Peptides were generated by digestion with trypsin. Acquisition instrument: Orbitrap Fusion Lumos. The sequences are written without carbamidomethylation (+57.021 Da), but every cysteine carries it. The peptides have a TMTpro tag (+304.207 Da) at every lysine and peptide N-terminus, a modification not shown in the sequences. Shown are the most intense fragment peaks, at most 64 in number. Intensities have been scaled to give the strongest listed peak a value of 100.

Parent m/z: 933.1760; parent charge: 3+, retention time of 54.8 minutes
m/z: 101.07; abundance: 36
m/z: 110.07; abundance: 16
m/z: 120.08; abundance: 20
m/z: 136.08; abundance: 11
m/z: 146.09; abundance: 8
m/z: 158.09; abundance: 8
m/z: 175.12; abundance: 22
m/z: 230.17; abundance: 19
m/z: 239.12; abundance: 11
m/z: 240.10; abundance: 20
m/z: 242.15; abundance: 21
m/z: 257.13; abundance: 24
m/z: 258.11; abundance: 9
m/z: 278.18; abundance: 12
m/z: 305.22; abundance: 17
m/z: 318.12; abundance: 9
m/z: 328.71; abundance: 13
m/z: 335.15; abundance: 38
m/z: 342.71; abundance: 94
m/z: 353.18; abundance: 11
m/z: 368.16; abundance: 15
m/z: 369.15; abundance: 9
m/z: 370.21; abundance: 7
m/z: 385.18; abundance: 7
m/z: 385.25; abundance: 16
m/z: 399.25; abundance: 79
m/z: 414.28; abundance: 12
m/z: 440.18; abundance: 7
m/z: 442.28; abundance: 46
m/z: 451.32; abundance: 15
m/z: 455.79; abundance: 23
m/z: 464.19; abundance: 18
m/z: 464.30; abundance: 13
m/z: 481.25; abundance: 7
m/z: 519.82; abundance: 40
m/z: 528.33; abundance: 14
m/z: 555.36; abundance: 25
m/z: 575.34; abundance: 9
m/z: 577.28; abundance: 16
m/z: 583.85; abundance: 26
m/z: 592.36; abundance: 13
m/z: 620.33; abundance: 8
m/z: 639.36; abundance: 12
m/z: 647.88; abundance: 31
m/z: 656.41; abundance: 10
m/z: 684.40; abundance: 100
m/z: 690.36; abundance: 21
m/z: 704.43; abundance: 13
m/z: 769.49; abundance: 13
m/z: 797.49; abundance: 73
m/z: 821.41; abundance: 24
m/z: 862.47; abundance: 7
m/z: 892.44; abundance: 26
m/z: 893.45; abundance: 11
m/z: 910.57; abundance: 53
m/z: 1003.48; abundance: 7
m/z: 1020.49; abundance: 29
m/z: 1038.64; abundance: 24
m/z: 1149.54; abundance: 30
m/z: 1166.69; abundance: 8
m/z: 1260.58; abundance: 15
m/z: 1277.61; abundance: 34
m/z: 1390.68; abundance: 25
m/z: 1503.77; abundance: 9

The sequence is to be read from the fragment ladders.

The precursor, m/z 933.1760 with charge state 3+, has neutral mass 2796.506 Da.

In the y series, reading runs from the C-terminus and begins at water plus a proton (19.018):
y1 175.12: +156.10 = R
y2 335.15: +160.03 = C(+57.02)
y3 464.19: +129.04 = E
y4 577.28: +113.09 = L/I
y5 690.36: +113.08 = L/I
y6 821.41: +131.05 = M
y7 892.44: +71.03 = A
y8 1020.49: +128.05 = Q
y9 1149.54: +129.05 = E
y10 1277.61: +128.07 = Q
y11 1390.68: +113.07 = L/I
y12 1503.77: +113.09 = L/I
From the last y ion to the intact peptide (MH+): 1293.74 = residues not identified by this step

b series from the N-terminal end, starting value H+ (1.007):
b1 442.28: +441.27 = H with the terminal +304.21
b2 555.36: +113.08 = L/I
b3 684.40: +129.04 = E
b4 797.49: +113.09 = L/I
b5 910.57: +113.08 = L/I
b6 1038.64: +128.07 = Q
b7 1166.69: +128.05 = Q

From b 1166.69, y 1503.77 and the neutral mass: 128.06 = Q

Peptide match HLEILQQQLLQEQAMLLECR; calc. mass 2796.495 Da. The masses do not tell L from I, so that choice is not read from the ladders.

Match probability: 99%
Marked peaks:
684.40	b3
342.71	b3++
399.25	b4++
797.49	b4
910.57	b5
442.28	b1
519.82	b6++
335.15	y2
101.07	immonium Q
1277.61	y10
647.88	b8++
1149.54	y9
1020.49	y8
583.85	b7++
892.44	y7
555.36	b2
1390.68	y11
821.41	y6
1038.64	b6
257.13	int(QQ)
455.79	b5++
175.12	y1
690.36	y5
242.15	int(LQ)
240.10	int(QE-H2O)
464.19	y3
305.22	cleaved tag
110.07	immonium H
577.28	y4
1260.58	y10-NH3
704.43	b9++
769.49	a4
639.36	b8-NH3++
414.28	a1
278.18	b2++
656.41	a3
258.11	int(QE)
575.34	b7-NH3++
1503.77	y12
318.12	y2-NH3
1166.69	b7
158.09	y1-NH3
370.21	int(LQQ)
385.18	int(QQQ)
1003.48	y8-NH3